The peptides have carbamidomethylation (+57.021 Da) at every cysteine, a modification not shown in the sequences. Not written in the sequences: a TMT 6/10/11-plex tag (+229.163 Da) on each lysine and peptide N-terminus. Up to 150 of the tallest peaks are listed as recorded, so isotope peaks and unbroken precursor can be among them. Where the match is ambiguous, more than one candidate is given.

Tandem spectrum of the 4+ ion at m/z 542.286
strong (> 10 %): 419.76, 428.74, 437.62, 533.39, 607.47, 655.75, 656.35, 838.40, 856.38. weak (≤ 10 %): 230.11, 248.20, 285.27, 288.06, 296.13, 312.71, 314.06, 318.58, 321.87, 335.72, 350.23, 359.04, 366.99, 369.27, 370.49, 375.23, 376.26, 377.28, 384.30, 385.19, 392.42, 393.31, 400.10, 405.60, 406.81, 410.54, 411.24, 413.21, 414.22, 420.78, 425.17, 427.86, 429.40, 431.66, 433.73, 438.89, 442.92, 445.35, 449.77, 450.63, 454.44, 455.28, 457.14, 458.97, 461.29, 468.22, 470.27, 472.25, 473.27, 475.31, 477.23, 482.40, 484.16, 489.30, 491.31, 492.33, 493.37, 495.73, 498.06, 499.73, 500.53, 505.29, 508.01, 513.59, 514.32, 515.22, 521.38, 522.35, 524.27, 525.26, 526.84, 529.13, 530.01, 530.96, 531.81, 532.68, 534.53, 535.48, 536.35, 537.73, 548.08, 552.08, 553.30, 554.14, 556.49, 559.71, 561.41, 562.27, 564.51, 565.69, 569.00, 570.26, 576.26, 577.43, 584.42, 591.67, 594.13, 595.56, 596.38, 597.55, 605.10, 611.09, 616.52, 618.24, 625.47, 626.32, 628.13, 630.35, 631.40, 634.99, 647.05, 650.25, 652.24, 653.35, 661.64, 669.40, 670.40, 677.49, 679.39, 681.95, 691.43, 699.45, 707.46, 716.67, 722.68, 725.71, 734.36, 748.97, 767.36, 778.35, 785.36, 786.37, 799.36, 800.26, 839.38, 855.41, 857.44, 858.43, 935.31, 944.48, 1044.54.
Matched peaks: 376.26 (y1); 449.77 (y6++); 514.32 (y7++); 607.47 (y8++); 655.75 (y9++); 437.62 (y9+++); 691.43 (y10++); 748.97 (y11++); 533.39 (y12+++); 472.25 (b2); 785.36 (b5); 393.31 (b5++); 856.38 (b6); 428.74 (b6++); 468.22 (b7-H2O++); 838.40 (b13++ or b6-H2O); 377.28 (y1 isotope); 473.27 (b2 isotope); 786.37 (b5 isotope); 857.44 (b6 isotope)
Putative peptide: EIPTDAPWEAQHADK [confident, 99%]
PTMs: only the fixed ones | Share of listed intensity explained: 64% | Bond coverage: 9 of 14 | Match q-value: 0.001 | Protein: Amine oxidase [flavin-containing] A (MAOA, P21397) | Position in protein: 137-151 | Order not shown by the fragments: E1-I2, A10-D14

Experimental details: Species sampled: Homo sapiens. Peptides were produced with trypsin as the protease. Acquisition details: instrument Orbitrap Fusion, fragmentation CID. Low-resolution MS/MS; allow 0.5 m/z on fragment masses.